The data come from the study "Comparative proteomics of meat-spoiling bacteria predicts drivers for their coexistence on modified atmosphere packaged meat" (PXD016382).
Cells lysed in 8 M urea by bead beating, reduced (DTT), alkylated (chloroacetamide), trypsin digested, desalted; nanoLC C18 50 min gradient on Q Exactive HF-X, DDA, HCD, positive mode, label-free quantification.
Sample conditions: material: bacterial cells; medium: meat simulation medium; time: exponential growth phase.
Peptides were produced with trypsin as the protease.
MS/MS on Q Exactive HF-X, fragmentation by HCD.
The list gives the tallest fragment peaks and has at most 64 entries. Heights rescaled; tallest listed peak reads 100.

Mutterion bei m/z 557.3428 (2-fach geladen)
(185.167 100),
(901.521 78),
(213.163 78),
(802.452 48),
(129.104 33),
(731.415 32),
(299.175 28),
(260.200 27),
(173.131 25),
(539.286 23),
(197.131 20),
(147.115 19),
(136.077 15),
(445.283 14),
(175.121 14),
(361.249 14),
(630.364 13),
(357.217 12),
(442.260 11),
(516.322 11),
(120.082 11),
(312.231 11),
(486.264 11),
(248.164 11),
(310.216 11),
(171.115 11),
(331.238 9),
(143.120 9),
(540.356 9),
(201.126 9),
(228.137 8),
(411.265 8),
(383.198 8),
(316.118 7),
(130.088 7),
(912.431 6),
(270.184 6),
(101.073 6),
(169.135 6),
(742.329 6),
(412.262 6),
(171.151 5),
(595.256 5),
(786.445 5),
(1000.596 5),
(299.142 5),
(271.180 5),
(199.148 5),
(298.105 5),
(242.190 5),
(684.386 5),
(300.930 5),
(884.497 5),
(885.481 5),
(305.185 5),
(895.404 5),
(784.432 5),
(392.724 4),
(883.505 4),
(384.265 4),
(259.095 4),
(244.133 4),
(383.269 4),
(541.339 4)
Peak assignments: 147.115 is y1 +K | 260.200 is y2 +I | 445.283 is y4 +GQ | 516.322 is y5 +A | 630.364 is y6 +N | 731.415 is y7 +T | 802.452 is y8 +A | 901.521 is y9 +V | 1000.596 is y10 +V | 213.163 is b2 +LV | 312.231 is b3 +V | 383.269 is b4 +A | 129.104 is y1-H2O | 130.088 is y1-NH3 | 242.190 is y2-H2O | 392.724 is y8-H2O++ | 883.505 is y9-H2O | 884.497 is y9-NH3 | 442.260 is y9-H2O++ | 185.167 is a2 | 143.120 is internal VA-CO | 171.115 is internal VA | 171.151 is internal VV-CO | 199.148 is internal VV | 270.184 is internal VVA | 299.175 is internal GQI | 101.073 is imm. Q
Peptide: LVVATNAGQIK
Estimated confidence: 0.99
Close rivals: none
Calculated monoisotopic mass: 1112.6554 Da
Precursor mass error: +14.1 ppm
Matched intensity: 64%
Bonds covered: 9 of 10
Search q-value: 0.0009
Order taken from the database: G8-Q9